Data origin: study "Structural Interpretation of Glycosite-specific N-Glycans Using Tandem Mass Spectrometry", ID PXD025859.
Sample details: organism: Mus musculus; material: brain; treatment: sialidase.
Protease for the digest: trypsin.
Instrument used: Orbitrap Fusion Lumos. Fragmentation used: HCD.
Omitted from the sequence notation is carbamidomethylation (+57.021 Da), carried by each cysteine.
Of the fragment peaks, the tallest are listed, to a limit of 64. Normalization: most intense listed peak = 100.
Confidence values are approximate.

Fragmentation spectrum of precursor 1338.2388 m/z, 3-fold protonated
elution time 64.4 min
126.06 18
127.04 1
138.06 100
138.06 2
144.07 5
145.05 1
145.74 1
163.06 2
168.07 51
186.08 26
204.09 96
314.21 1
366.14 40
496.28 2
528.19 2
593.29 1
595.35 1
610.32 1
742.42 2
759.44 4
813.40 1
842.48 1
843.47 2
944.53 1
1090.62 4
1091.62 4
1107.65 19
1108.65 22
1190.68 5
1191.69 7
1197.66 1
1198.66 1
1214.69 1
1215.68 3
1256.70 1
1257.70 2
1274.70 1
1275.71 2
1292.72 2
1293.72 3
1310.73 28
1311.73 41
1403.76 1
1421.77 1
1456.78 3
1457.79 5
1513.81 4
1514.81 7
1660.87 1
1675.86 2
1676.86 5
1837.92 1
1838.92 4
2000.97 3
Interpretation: VLTLANFTTK, glycosylated (about 2903 Da of glycan, composition uncertain), taking the precursor as the M+2 isotope peak, probability 0.90
Precursor neutral mass: 4011.695 Da
Peak annotations: HexNAc fragment oxonium 138.06; HexNAc oxonium 204.09; HexNAc-2H2O oxonium 168.07; Y1 isotope 1311.73; HexHexNAc oxonium 366.14; Y1 1310.73; HexNAc-H2O oxonium 186.08; Y0 isotope 1108.65; Y0 1107.65; Y2 isotope 1514.81; HexNAc fragment oxonium 144.07; Y1+Fuc isotope 1457.79; Y2 1513.81; b7 759.44; Y1+Fuc 1456.78; Y3 1675.86; Hex2HexNAc oxonium 528.19; b7-NH3 742.42; y4 496.28; b8-NH3 843.47; Y4 1837.92; y5-NH3 593.29; b6-NH3 595.35; b9-NH3 944.53; y5 610.32; b8-H2O 842.48; b3 314.21